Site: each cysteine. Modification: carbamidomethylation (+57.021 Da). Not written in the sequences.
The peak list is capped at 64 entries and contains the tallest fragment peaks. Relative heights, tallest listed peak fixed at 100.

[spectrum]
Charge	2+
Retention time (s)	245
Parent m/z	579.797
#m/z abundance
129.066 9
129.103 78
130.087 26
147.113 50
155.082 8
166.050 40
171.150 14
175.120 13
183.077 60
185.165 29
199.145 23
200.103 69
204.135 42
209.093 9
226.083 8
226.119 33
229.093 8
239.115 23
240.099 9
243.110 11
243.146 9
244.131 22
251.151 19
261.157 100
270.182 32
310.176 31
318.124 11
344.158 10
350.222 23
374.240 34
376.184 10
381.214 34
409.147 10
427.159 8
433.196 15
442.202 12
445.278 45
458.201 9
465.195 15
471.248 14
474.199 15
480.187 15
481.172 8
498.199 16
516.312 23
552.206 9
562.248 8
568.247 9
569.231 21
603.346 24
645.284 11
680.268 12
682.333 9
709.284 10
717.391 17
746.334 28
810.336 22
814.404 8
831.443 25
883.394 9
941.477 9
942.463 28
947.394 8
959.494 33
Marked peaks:
147.113 → y1 +K
261.157 → y2 +N
374.240 → y3 +I
445.278 → y4 +A
516.312 → y5 +A
603.346 → y6 +S
717.391 → y7 +N
959.494 → y9 +QN
200.103 → b2 +AQ
442.202 → b4 +QN
129.103 → y1-18
130.087 → y1-17
243.146 → y2-18
244.131 → y2-17
814.404 → y8-17
941.477 → y9-18
942.463 → y9-17
471.248 → y9-18^2
183.077 → b2-17
229.093 → NN internal
243.110 → QN internal
344.158 → NSAA internal
Suggested sequence: AQQNNSAAINK
Match confidence: confident
Alternatives: none in contention
Calculated monoisotopic mass: 1157.5789 Da | Intensity explained: 49% | Cleavages seen: 8 of 10 | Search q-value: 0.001

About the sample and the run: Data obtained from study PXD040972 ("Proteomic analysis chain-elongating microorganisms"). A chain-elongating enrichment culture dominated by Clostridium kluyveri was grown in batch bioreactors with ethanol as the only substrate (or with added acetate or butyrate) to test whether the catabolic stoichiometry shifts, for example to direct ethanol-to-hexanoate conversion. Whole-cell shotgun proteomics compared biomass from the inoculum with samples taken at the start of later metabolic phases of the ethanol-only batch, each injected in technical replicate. The sample: organism: Clostridium kluyveri-dominated enrichment culture; material: cell pellet; medium: mineral medium. The enzyme used for digestion was trypsin. Fragmentation by HCD; spectra measured on Q Exactive.